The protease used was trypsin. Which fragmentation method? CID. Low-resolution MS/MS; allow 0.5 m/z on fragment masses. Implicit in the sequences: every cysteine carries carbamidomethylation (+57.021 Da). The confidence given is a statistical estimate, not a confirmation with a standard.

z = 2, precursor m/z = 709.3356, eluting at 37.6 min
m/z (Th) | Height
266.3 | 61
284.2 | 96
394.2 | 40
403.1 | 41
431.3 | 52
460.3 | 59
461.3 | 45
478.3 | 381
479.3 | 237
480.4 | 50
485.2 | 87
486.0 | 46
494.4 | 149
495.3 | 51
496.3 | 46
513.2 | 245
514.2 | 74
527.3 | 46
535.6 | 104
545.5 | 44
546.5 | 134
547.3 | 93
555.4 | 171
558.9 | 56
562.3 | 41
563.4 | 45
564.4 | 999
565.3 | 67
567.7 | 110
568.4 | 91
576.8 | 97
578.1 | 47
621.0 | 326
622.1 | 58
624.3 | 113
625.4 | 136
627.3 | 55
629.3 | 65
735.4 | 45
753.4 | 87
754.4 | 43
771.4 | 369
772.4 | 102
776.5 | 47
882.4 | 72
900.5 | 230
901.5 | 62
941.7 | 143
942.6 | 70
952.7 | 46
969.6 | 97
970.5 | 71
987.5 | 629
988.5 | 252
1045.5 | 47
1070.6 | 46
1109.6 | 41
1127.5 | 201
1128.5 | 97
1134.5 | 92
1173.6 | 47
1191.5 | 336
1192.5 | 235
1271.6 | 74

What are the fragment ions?
y4 513.2 | y6 771.4 | y7 900.5 | y8 987.5 | y8^2 494.4 | y9^2 567.7 | y10 1191.5 | b4 431.3 | b7 776.5 | b11 1271.6 | y3-H2O 394.2 | y5-H2O 624.3 | y6-H2O 753.4 | y7-H2O 882.4 | y10-H2O 1173.6 | b6-H2O 629.3 | y2 or b3 284.2 | y9 or b10 1134.5 | y4 M+1 514.2 | y6 M+1 772.4 | y7 M+1 901.5 | y10 M+1 1192.5

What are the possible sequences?
LLGM[Oxidation]SEEETQHK [high]